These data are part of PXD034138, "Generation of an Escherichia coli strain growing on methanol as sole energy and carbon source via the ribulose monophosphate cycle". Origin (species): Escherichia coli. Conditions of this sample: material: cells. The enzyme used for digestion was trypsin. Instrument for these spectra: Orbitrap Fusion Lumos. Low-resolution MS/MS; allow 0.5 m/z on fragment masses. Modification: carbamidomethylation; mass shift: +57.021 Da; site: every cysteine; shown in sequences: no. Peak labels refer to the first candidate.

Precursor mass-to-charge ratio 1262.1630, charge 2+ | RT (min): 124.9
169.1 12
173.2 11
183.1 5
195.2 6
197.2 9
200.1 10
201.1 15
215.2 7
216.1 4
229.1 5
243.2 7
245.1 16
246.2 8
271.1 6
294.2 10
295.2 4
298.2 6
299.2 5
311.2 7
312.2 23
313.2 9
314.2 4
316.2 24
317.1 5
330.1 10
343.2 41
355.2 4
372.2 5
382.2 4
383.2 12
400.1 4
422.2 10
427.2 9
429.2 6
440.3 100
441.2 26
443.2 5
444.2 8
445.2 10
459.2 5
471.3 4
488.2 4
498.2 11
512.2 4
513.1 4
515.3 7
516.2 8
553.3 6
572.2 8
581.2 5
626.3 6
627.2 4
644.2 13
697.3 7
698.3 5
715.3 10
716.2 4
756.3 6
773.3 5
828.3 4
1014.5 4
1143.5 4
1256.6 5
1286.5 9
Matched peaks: a2 at 173.2; b2-H2O at 183.1; b2 at 201.1; y2-NH3 at 229.1; y2 at 246.2; b3-H2O at 298.2; b3 at 316.2; y3 at 343.2; y4-H2O at 422.2; b4-H2O at 427.2; y4 at 440.3; y4 isotope at 441.2; b4 at 445.2; a5 at 488.2; b5-H2O at 498.2; b5 at 516.2; y5 at 553.3; b6-H2O at 626.3; b6 at 644.2; b7-H2O at 697.3; b7 at 715.3; b7 isotope at 716.2; b8 at 828.3; b12 at 1286.5
Sequence: SLDEAQAIKNTDIAEELELPPVK (prob. 0.99)
PTMs: none
Chemical formula: C110H183N27O40
Theoretical neutral mass: 2522.3116 Da
Precursor mass error: -0.0 ppm
Explained intensity: 56%
Bond coverage: 12 of 22
From protein: Iron-sulfur cluster assembly scaffold protein IscU (iscU, P0ACD6)
Protein's organism: Escherichia coli
Precursor neutral mass: 2522.311 Da
Order taken from the database: S1-L2, K9-D12, I13-E18, V22-K23